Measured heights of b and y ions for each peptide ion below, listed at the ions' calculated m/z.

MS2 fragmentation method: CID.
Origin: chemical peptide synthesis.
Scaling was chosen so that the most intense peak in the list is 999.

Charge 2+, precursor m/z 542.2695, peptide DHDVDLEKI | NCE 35
<peaks>
234.098 = 6 [b4++]
253.093 = 475 [b2]
260.197 = 220 [y2]
309.179 = 1 [y5++]
348.153 = 18 [b6++]
368.120 = 200 [b3]
389.239 = 56 [y3]
416.227 = 16 [y7++]
467.188 = 177 [b4]
476.722 = 509 [b8++]
484.756 = 707 [y8++]
502.324 = 413 [y4]
582.215 = 364 [b5]
617.350 = 175 [y5]
695.299 = 228 [b6]
716.419 = 222 [y6]
824.342 = 999 [b7]
831.446 = 620 [y7]
952.437 = 144 [b8]
968.505 = 2 [y8]
</peaks>

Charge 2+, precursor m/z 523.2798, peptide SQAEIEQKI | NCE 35
<peaks>
216.098 = 473 [b2]
259.153 = 8 [y4++]
260.197 = 189 [y2]
287.135 = 171 [b3]
380.216 = 3 [y6++]
388.255 = 152 [y3]
416.178 = 234 [b4]
457.733 = 240 [b8++]
479.764 = 34 [y8++]
517.298 = 28 [y4]
529.262 = 190 [b5]
630.382 = 263 [y5]
658.304 = 141 [b6]
759.425 = 292 [y6]
786.363 = 301 [b7]
830.462 = 999 [y7]
914.458 = 180 [b8]
958.520 = 2 [y8]
</peaks>

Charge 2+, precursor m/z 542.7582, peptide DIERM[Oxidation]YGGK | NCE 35
<peaks>
204.134 = 50 [y2]
229.118 = 47 [b2]
257.635 = 2 [b4++]
261.156 = 82 [y3]
286.131 = 5 [y5++]
331.152 = 3 [b5++]
358.161 = 17 [b3]
364.181 = 161 [y6++]
424.219 = 68 [y4]
428.703 = 114 [y7++]
441.195 = 15 [b7++]
469.705 = 26 [b8++]
485.245 = 999 [y8++]
514.262 = 208 [b4]
571.254 = 37 [y5]
661.297 = 50 [b5]
727.356 = 100 [y6]
824.361 = 114 [b6]
856.398 = 100 [y7]
881.382 = 115 [b7]
938.404 = 170 [b8]
969.482 = 1 [y8]
</peaks>